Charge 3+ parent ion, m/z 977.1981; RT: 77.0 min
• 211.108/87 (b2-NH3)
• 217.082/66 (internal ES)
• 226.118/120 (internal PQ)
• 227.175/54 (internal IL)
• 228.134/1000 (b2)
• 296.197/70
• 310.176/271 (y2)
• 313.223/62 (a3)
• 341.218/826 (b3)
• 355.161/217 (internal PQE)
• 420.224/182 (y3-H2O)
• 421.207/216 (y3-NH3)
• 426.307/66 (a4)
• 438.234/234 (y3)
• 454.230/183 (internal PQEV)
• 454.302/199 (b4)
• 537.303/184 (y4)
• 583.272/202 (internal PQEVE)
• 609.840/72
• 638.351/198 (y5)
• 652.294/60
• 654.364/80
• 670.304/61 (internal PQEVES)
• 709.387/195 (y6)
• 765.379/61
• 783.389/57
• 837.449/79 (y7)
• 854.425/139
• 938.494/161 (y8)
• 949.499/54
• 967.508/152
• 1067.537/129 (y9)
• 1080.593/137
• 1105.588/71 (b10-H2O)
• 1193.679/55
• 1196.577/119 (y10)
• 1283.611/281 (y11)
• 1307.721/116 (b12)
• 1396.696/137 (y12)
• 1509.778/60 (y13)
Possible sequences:
1) INILPQEVESLALLLSEETQATVQYK: 99%
PTMs: none; Error: +1.0 ppm; Matched intensity: 86%; From protein: Chaperone SurA (surA, B6EL50); Protein positions: 152-177; Organism: Aliivibrio salmonicida; Neutral mass: 2928.572 Da; Stretches of unproven order: I1-N2, P5-A12, Y25-K26

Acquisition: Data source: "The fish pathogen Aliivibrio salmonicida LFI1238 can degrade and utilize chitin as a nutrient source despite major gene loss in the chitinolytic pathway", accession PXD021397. Sample source (organism): Aliivibrio salmonicida LFI1238. The sample: strain: LFI1238; medium: minimal medium with 1% beta-chitin as sole carbon source; time: mid-exponential phase. Proteins were digested with trypsin. Fragmentation: HCD; instrument: Q Exactive.